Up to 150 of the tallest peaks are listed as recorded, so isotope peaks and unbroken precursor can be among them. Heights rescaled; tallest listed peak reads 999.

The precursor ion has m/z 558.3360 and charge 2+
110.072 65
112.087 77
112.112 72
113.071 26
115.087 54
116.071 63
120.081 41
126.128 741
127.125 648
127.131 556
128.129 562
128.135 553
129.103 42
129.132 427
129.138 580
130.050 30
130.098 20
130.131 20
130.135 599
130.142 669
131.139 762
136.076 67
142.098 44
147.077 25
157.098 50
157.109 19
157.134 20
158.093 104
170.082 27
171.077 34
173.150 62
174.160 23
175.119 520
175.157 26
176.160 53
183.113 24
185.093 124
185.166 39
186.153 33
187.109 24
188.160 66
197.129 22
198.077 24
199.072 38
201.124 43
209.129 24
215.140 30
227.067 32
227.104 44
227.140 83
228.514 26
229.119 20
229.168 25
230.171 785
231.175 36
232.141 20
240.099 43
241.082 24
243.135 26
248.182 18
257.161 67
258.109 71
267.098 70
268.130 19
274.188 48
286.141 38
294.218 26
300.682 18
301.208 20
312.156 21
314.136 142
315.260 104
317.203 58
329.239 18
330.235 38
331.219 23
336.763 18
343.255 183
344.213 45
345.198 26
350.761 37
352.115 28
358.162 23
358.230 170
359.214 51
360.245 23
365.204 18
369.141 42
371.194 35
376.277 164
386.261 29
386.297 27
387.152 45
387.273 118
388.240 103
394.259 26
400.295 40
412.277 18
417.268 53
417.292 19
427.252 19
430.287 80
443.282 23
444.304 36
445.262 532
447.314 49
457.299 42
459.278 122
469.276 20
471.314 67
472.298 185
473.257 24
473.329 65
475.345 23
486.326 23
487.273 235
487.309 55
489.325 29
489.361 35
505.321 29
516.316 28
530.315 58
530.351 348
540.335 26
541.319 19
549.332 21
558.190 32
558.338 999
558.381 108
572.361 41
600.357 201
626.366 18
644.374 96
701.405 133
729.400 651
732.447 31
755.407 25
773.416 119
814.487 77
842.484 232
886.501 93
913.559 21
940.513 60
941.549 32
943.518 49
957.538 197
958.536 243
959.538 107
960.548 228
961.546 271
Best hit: (tmt)-LEQELVR
How sure: 0.90
Next best: (tmt)-IEQELVR - 0.10
Mass alone cannot separate the I and L versions.
Molecular formula: C46[13C]4H87N12[15N]O15; Error: +2.3 ppm; Intensity explained: 63%; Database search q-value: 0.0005; Observed mass: 1114.657 Da; Residues the ladder does not order: none
Annotated peaks (best match):
| m/z | ion |
|---|---|
| 175.119 | y1 |
| 274.188 | y2 |
| 387.273 | y3 |
| 516.316 | y4 |
| 644.374 | y5 |
| 773.416 | y6 |
| 343.255 | b1 |
| 472.298 | b2 |
| 600.357 | b3 |
| 729.400 | b4 |
| 842.484 | b5 |
| 941.549 | b6 |
| 157.109 | y1-H2O |
| 158.093 | y1-NH3 |
| 257.161 | y2-NH3 |
| 626.366 | y5-H2O |
| 755.407 | y6-H2O |
| 315.260 | a1 |
| 444.304 | a2 |
| 572.361 | a3 |
| 701.405 | a4 |
| 814.487 | a5 |
| 913.559 | a6 |
| 549.332 | p-H2O^2+ |
| 558.338 | p^2+ |
| 369.141 | int EQE-H2O |
| 371.194 | int QEL |
| 387.152 | int EQE |
| 112.087 | immonium R-NH3 |
| 230.171 | cleaved tag |
| 126.128 | reporter ion |
| 127.125 | reporter ion |
| 127.131 | reporter ion |
| 128.129 | reporter ion |
| 128.135 | reporter ion |
| 129.132 | reporter ion |
| 129.138 | reporter ion |
| 130.131 | reporter ion |
| 130.135 | reporter ion |
| 130.142 | reporter ion |
| 131.139 | reporter ion |
| 231.175 | cleaved tag iso1 |

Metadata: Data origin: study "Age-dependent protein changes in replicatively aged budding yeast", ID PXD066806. The sample was prepared from Saccharomyces cerevisiae. Digestion enzyme: trypsin. Measurements were performed with Q Exactive as the instrument.